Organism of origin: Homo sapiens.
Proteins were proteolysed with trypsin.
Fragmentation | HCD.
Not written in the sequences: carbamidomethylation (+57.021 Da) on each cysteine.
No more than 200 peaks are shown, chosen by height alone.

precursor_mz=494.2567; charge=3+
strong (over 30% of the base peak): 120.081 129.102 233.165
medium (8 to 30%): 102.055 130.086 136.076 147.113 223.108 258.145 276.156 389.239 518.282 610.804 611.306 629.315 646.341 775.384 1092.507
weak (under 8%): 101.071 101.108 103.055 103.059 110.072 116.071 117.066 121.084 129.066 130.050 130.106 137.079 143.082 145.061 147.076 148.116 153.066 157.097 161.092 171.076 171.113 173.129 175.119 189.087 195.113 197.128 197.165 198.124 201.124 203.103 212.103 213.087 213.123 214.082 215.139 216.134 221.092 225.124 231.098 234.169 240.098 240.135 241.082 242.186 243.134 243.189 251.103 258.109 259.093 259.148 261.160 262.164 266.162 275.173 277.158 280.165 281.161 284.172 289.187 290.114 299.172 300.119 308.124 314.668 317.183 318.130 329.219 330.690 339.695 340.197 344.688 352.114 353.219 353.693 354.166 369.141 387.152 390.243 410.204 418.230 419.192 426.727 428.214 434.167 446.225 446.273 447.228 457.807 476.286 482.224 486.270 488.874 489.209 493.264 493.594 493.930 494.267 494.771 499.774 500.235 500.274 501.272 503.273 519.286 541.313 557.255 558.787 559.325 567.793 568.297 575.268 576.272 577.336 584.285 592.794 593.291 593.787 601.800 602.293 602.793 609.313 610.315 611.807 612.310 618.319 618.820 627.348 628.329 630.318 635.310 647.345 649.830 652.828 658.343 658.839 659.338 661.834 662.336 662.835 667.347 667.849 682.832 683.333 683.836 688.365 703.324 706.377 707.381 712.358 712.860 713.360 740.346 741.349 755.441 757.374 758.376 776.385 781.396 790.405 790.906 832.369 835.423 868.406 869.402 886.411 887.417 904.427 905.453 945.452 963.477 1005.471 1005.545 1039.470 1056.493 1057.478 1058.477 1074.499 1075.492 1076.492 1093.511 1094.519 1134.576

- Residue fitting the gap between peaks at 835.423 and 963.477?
  With a residue mass of 128.059, glutamine (Q) matches the gap of 128.054.

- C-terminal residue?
  Residue: lysine (K).

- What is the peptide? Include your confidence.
  FLKSTEEQELEK (prob. 99%)

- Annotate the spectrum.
  120.081 is immonium F, 129.102 is y1-H2O, 233.165 is a2, 102.055 is immonium E, 147.113 is y1, 518.282 is y4, 130.086 is y1-NH3, 610.804 is y10++, 258.145 is y2-H2O, 775.384 is y6, 276.156 is y2, 389.239 is y3, 629.315 is y5-NH3, 646.341 is y5, 611.306 is y10++ 13C, 602.293 is y10-NH3++, 121.084 is immonium F 13C, 261.160 is b2, 706.377 is b6, 242.186 is int(LK), 500.274 is y4-H2O, 101.071 is immonium Q, 667.347 is y11++, 757.374 is y6-H2O, 601.800 is y10-H2O++, 369.141 is int(EEQ-H2O), 602.793 is y10-NH3++ 13C, 630.318 is y5-NH3 13C, 234.169 is a2 13C, 240.098 is int(EQ-H2O), 628.329 is y5-H2O, 776.385 is y6 13C, 446.225 is int(KSTE), 314.668 is y5-H2O++, 667.849 is y11++ 13C, 130.106 is y1-H2O 13C, 647.345 is y5 13C, 519.286 is y4 13C, 559.325 is b5-H2O, 243.134 is int(EL), 658.839 is y11-NH3++, 658.343 is y11-H2O++, 577.336 is b5, 161.092 is int(ST-CO), 241.082 is int(EE-H2O), 904.427 is y7, 171.076 is int(ST-H2O), 215.139 is int(EL-CO), 258.109 is int(EQ), 189.087 is int(ST), 835.423 is b7, 707.381 is b6 13C, 300.119 is int(STE-H2O), 611.807 is y10++ 13C2, 688.365 is b6-H2O, 758.376 is y6-H2O 13C, 390.243 is y3 13C, 353.693 is b6++, 317.183 is int(KST), 231.098 is int(TE), 213.087 is int(TE-H2O), 280.165 is b5-H2O++, 1005.471 is y8, 216.134 is int(KS), 198.124 is int(KS-H2O), 387.152 is int(EEQ), 259.148 is y2-H2O 13C, 299.172 is int(KST-H2O), 225.124 is int(EL-H2O), 886.411 is y7-H2O, 501.272 is y4-H2O 13C, 887.417 is y7-H2O 13C, 500.235 is int(EQEL), 203.103 is int(TE-CO), 476.286 is b4, 103.059 is immonium E 13C, 101.108 is immonium K, 148.116 is y1 13C, 259.093 is int(EE), 344.688 is b6-H2O++, 329.219 is int(LKS), 659.338 is y11-NH3++ 13C, 277.158 is y2 13C, 318.130 is int(STE), 447.228 is int(KSTE) 13C, 963.477 is b8, 243.189 is int(LK) 13C, 262.164 is b2 13C, 612.310 is y10++ 13C3